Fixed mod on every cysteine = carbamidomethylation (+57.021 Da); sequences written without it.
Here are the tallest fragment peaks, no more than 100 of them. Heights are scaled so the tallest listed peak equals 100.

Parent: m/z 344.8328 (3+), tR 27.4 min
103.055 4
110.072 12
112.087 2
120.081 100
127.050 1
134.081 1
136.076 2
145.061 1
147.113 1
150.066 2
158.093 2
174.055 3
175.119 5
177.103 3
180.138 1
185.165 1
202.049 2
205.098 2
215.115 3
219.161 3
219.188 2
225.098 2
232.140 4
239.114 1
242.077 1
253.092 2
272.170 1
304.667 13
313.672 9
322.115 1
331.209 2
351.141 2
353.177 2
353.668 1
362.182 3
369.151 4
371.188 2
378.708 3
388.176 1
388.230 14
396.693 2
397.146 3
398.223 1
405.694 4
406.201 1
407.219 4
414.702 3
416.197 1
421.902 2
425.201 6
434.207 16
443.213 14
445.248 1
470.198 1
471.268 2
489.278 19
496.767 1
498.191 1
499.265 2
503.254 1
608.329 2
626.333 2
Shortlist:
1. FGSDHTGVGR - 0.99
Modifications: none
Molecular formula: C43H65N15O15
Error: -1.8 ppm
Matched intensity: 79%
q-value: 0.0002
Fragment matches:
imm H 110.072
imm R-NH3 112.087
imm F 120.081
int GS-H2O 127.050
int GS 145.061
y1-NH3 158.093
y1 175.119
a2 177.103
b2 205.098
y2-NH3 215.115
int DH-CO 225.098
y2 232.140
int HT 239.114
int DH 253.092
y6-H2O(2+) 304.667
y6(2+) 313.672
y3 331.209
y7-H2O(2+) 362.182
y7(2+) 371.188
y4 388.230
int GSDH 397.146
y8-H2O(2+) 405.694
y8(2+) 414.702
y9-H2O(2+) 434.207
y9(2+) 443.213
y5-H2O 471.268
y5 489.278
y6-H2O 608.329
y6 626.333

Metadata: Origin (species): Homo sapiens. Experimental condition: material: induced regulatory CD4+ T cells; treatment: UV crosslinking; extract: oligo-dT RNA interactome capture eluate, RNase treated. Proteins were subjected to digestion with trypsin. For these measurements the instrument was Q Exactive HF and fragmentation was done by HCD.